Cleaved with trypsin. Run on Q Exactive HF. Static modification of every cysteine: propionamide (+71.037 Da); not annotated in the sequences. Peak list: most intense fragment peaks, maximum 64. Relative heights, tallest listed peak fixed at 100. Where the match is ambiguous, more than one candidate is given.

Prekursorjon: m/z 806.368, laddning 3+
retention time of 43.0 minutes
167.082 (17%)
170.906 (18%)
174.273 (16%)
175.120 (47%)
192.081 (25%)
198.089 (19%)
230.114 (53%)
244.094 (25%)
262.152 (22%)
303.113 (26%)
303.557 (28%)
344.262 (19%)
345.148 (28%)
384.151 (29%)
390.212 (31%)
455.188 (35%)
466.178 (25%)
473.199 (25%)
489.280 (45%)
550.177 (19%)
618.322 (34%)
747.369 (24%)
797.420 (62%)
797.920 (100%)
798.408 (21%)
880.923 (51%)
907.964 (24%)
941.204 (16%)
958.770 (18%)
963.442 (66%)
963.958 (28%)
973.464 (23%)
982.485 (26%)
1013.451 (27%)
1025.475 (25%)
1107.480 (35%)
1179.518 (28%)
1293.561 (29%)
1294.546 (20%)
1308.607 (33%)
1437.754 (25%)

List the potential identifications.
1) ASADGAPSPGTLVNSESEEEVQSR: fairly confident, 90%

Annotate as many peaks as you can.
175.120: y1, 262.152: y2, 390.212: y3, 489.280: y4, 618.322: y5, 747.369: y6, 963.442: y8, 1179.518: y10, 1293.561: y11, 880.923: y16^2, 230.114: b3, 473.199: b6, 963.958: y18-H2O^2, 384.151: b5-H2O, 455.188: b6-H2O, 1308.607: b15-NH3, 244.094: internal-ADG

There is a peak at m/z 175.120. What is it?
The ion y1 accounts for m/z 175.120: the last residue (R), charge 1+.